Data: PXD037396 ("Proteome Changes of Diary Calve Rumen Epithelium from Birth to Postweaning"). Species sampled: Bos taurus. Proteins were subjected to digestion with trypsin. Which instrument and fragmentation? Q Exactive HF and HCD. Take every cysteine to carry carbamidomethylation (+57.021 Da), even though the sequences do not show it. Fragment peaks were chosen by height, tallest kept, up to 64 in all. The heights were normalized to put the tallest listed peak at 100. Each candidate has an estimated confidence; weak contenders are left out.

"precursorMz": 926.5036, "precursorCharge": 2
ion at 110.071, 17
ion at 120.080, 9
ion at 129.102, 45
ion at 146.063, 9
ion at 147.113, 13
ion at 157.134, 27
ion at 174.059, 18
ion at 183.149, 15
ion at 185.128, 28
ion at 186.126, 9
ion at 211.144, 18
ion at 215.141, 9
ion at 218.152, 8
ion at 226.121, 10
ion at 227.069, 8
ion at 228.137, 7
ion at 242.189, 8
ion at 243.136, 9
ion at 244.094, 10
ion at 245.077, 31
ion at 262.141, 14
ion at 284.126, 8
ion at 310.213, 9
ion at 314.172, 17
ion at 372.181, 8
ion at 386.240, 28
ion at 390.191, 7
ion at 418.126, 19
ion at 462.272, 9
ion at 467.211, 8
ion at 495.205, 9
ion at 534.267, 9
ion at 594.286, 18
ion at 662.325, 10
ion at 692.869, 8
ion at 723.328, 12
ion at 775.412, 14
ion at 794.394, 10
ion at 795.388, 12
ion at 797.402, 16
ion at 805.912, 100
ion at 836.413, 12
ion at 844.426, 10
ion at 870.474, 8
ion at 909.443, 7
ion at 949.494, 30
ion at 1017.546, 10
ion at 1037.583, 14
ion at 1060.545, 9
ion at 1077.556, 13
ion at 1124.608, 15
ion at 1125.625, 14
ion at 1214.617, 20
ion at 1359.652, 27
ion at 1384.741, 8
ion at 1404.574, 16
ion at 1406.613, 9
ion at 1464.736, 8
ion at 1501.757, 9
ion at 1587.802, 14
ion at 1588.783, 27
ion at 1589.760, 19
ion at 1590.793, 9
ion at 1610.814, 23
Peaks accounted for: 147.11 is y1, 262.14 is y2, 390.19 is y3, 594.29 is y5, 723.33 is y6, 836.41 is y7, 949.49 is y8, 1077.56 is y9, 1214.62 is y10, 1384.74 is y12, 692.87 is y12^2, 1610.81 is y14, 805.91 is y14^2, 242.19 is b2, 129.10 is y1-18, 372.18 is y3-18, 1060.55 is y9-17, 797.40 is y14-17^2, 284.13 is internal PEG, 534.27 is internal PEGLH, 662.33 is internal PEGLHQ, 110.07 is immonium H, 120.08 is immonium F
Candidates, best first:
  LKPEGLHQLLEGFQDK (99%)
Mods: none
Molecular formula: C84H134N22O25
Calculated mass: 1850.9890 Da
Mass error: +1.9 ppm
Protein: Inosine triphosphate pyrophosphatase (ITPA, Q2KIC5)
Position in protein: 95-110
Organism: Bos taurus
Measured neutral mass: 1850.993 Da
Residues the ladder does not order: L1-K2, P3-E4, G5-L6, G12-F13